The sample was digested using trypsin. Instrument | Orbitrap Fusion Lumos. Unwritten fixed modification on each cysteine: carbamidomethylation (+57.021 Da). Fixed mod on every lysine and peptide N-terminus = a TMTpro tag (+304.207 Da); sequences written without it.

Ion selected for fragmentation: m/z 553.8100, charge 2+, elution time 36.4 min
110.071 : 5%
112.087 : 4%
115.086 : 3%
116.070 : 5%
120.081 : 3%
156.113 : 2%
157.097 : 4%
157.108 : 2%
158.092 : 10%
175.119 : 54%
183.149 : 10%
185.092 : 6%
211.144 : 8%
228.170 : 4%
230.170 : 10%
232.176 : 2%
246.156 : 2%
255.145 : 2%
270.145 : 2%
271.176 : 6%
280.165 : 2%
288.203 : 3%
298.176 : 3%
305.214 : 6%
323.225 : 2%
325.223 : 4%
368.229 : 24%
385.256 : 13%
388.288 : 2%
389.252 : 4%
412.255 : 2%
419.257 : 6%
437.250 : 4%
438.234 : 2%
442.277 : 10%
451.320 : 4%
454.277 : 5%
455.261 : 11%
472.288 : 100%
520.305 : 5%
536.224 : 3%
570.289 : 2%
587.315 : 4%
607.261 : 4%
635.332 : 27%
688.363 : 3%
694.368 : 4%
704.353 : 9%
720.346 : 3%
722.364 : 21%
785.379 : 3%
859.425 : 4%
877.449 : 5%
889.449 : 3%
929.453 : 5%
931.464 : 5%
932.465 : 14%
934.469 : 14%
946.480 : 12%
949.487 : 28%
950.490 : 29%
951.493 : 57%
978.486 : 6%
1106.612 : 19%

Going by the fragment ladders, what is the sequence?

The precursor, m/z 553.8100 with charge state 2+, has neutral mass 1105.605 Da.

Take water plus a proton (19.018) as the start and read the y series from the C-terminus:
y1 175.119: +156.101 = R
y2 288.203: +113.084 = L/I
y3 385.256: +97.053 = P
y4 472.288: +87.032 = S
y5 587.315: +115.027 = D
y6 688.363: +101.048 = T
From: last y ion; to: whole peptide (MH+); difference: 418.25 = N with the terminal +304.21

Stepping through the b ions from the N-terminus, beginning from a proton (1.007):
b1 419.257: +418.250 = N with the terminal +304.21
b2 520.305: +101.048 = T
b3 635.332: +115.027 = D
b4 722.364: +87.032 = S
Remainder from the last b ion to MH+ minus water: 366.24 = residues left unassigned

Result: NTDSPLR, 1105.605 Da (calculated). Telling L from I takes more than these masses.

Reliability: 99%
Fragment ions:
472.29  y4
175.12  y1
635.33  b3
368.23  y3-NH3
722.36  b4
1106.61  precursor
385.26  y3
455.26  y4-NH3
158.09  y1-NH3
183.15  internal PL-CO
704.35  b4-H2O
211.14  internal PL
419.26  b1
185.09  internal SP
271.18  y2-NH3
305.21  intact tag
454.28  y4-H2O
520.31  b2
694.37  a4
112.09  imm. R-NH3
157.10  internal SP-CO
587.32  y5
288.20  y2
688.36  y6
298.18  internal SPL
570.29  y5-NH3
157.11  y1-H2O
280.17  internal SPL-H2O